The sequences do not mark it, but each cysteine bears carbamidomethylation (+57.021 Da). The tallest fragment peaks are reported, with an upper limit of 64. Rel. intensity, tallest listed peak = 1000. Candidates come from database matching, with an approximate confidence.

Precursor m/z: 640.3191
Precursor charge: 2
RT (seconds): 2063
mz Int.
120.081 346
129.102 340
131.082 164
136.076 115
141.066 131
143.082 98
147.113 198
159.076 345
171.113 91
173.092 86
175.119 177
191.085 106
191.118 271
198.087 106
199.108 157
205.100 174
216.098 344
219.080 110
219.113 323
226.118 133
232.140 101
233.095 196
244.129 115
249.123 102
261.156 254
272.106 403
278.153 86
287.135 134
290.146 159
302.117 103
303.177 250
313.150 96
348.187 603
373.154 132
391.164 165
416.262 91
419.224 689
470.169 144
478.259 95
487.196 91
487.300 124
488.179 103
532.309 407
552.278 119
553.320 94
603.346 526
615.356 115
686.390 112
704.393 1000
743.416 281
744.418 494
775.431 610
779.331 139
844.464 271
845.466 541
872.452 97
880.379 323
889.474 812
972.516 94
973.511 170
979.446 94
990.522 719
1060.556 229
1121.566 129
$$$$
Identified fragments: 147.11: y1+, 261.16: y2+, 348.19: y3+, 419.22: y4+, 532.31: y5+, 603.35: y6+, 704.39: y7+, 775.43: y8+, 889.47: y9+, 990.52: y10+, 1121.57: y11+, 159.08: b2+, 391.16: b4+, 129.10: y1-H2O+, 244.13: y2-NH3+, 872.45: y9-NH3+, 972.52: y10-H2O+, 552.28: y11-H2O++, 141.07: b2-H2O+, 272.11: b3-H2O+, 373.15: b4-H2O+, 487.20: b5-H2O+, 488.18: b5-NH3+, 131.08: a2+, 173.09: int. AT, 191.09: int. SM-CO, 198.09: int. TN-H2O, 205.10: int. MT-CO, 216.10: int. TN, 219.08: int. SM, 233.10: int. MT, 287.14: int. TNA
Sequence: ASMTNATALASNK
Confidence: 99%
Modified residues: none; Precursor error: -0.1 ppm; Bonds covered: 11 of 12; Protein: Elongation factor 3 (A0A0F7SH72); Order not shown by the fragments: A1-S2

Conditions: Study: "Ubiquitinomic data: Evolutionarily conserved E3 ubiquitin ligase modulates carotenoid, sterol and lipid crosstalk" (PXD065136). Species sampled: Phaffia rhodozyma. Recorded for this sample: strain: CBS 6938; genotype: wild type; material: cells; time: 12 h culture; extract: K-ε-GG ubiquitin remnant peptide enrichment. The enzyme used for digestion was trypsin. Instrument: Q Exactive HF-X, HCD.